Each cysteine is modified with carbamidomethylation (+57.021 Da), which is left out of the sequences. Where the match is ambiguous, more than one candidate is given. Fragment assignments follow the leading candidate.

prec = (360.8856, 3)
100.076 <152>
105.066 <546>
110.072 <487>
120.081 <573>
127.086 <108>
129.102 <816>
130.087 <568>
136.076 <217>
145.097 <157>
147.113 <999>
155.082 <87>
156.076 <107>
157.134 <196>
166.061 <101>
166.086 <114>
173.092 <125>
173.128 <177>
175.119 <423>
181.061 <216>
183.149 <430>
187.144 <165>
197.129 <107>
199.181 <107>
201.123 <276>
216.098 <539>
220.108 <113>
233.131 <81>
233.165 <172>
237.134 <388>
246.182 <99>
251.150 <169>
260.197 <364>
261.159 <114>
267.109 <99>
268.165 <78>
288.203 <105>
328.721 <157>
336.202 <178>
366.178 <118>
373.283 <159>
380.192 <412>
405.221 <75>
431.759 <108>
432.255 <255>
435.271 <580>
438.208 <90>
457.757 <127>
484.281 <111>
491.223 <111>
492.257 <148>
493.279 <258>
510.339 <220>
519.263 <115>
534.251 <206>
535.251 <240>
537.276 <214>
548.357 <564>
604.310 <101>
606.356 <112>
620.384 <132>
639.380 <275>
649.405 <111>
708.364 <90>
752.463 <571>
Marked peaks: 147.113: y1 +K; 260.197: y2 +L; 373.283: y3 +I; 187.144: y3++; 510.339: y4 +H; 639.380: y5 +E; 752.463: y6 +L; 484.281: y8++ +SQ; 201.123: b2 +IS; 708.364: b6; 129.102: y1-H2O; 130.087: y1-NH3; 431.759: y7-H2O++; 432.255: y7-NH3++; 173.128: a2; 380.192: internal LEH; 493.279: internal LEHI; 110.072: H immonium
Suggested sequence: ISQLEHILK (confidence 0.85) or LSQLEHILK (confidence 0.10)
I/L variants: identical fragment masses.
Mods: none | Molecular formula: C49H85N13O14 | Precursor mass error: +1.0 ppm | Bonds covered: 8 of 8 | Observed mass: 1079.635 Da | Stretches of unproven order: none

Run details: Cleaved with trypsin. The technique used to fragment the peptides was HCD.